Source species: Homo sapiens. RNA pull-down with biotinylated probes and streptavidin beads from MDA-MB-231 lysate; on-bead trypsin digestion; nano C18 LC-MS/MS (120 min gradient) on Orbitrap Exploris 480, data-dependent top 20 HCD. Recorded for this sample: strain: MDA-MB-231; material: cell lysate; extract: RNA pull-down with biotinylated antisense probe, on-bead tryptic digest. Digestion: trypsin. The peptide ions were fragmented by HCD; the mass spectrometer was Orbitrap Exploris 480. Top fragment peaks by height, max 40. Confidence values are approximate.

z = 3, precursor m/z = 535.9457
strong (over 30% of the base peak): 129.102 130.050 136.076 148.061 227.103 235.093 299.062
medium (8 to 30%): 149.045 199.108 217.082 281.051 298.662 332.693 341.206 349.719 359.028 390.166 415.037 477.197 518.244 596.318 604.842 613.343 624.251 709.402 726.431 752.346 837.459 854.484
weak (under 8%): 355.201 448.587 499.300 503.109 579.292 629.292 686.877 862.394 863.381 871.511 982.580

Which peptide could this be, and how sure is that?
KKNQNIQKPEYSE
Probability: 0.99

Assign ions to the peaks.
mz,ion
129.102,b2^2+
130.050,y1-H2O
136.076,immonium Y
148.061,y1
199.108,PE-CO internal
217.082,y2-H2O
227.103,PE internal
235.093,y2
298.662,b5-NH3^2+
355.201,b6-NH3^2+
390.166,PEY internal
477.197,PEYS internal
499.300,b4
596.318,b5-NH3
604.842,b10^2+
613.343,b5
624.251,y5
709.402,b6-NH3
726.431,b6
752.346,y6
837.459,b7-NH3
854.484,b7
862.394,y7-H2O
863.381,y7-NH3
982.580,b8

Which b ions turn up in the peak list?
b2, b4, b5, b6, b7, b8 and b10.